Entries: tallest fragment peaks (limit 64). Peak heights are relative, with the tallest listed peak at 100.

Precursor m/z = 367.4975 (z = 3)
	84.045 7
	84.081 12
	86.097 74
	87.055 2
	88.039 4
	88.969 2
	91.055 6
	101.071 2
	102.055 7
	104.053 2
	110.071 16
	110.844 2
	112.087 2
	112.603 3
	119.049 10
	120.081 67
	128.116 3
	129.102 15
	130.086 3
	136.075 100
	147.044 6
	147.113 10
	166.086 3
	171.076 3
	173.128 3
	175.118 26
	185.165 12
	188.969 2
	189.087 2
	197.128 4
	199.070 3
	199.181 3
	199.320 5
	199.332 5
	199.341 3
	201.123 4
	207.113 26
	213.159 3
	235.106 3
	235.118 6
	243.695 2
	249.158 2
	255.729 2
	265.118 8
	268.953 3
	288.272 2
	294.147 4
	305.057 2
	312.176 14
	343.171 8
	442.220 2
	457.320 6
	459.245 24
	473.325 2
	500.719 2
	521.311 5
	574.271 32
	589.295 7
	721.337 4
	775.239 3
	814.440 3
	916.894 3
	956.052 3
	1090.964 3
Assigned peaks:
| m/z | ion |
|---|---|
| 175.118 | y1 |
| 312.176 | y2 |
| 459.245 | y3 |
| 574.271 | y4 |
| 721.337 | y5 |
| 442.220 | y3-NH3 |
| 265.118 | a2 |
| 207.113 | internal SF-CO |
| 235.106 | internal SF |
| 84.045 | imm(E-H2O) |
| 88.039 | imm(D) |
| 102.055 | imm(E) |
| 110.071 | imm(H) |
| 112.087 | imm(R-NH3) |
| 120.081 | imm(F) |
| 136.075 | imm(Y) |
Call: YESFDFHR
ID confidence: 0.99
Other candidates: none
Chemical formula: C51H65N13O15
Cleavages seen: 5 of 7
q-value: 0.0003
Residues whose order the peaks leave open: Y1-S3

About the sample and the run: Sample species: Schistosoma mansoni. Recorded for this sample: material: esophageal fragment of adult worm; time: adult, 45 days after mouse infection. Proteins were digested with trypsin. The data come from Q Exactive HF.